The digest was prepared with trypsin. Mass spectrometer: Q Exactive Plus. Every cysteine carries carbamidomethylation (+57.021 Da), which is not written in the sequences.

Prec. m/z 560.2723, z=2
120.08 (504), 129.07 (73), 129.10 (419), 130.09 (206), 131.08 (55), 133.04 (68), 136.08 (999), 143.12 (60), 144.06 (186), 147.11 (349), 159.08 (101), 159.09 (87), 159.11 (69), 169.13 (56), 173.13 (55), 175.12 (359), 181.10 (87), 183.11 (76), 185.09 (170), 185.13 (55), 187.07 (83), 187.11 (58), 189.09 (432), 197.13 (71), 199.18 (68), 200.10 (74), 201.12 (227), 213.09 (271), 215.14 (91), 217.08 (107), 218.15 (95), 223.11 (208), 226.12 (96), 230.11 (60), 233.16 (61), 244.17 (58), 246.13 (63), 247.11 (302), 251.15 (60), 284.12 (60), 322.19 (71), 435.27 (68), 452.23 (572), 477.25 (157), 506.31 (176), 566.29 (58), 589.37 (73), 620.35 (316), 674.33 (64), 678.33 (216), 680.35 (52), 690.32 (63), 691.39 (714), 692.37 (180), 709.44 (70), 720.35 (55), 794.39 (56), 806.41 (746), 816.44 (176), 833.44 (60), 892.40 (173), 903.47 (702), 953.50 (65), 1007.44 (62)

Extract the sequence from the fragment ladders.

Precursor record: m/z 560.2723 | charge 2+ | neutral mass 1118.530 Da.

For the y series, read from the C-terminus and start from water plus a proton (19.018):
y1 175.12: +156.10 = R
y2 322.19: +147.07 = F
y3 435.27: +113.08 = L/I
y4 506.31: +71.04 = A
y5 620.35: +114.04 = N
y6 691.39: +71.04 = A
y7 806.41: +115.02 = D
y8 903.47: +97.06 = P
Last y ion to MH+: 216.07 = a gap (could be D + T, or E + S, in either order)

The steps fix (216.07 Da)PDANALFR, where a mass stands for residues that they leave open. Mass does not tell L from I, so L stands for either.

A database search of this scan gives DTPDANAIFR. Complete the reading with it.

216.07 = DT (calculated 216.075)
The whole peptide comes to 1118.536 Da, against 1118.530 measured.

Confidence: fairly high, 90%
Peak labels:
  120.08 imm F
  159.08 internal-DA-CO
  175.12 y1
  185.09 internal-PD-CO
  185.13 internal-AI
  187.07 internal-DA
  189.09 a2
  213.09 internal-PD
  217.08 b2
  284.12 internal-PDA
  322.19 y2
  435.27 y3
  452.23 y8²⁺
  506.31 y4
  620.35 y5
  691.39 y6
  806.41 y7
  903.47 y8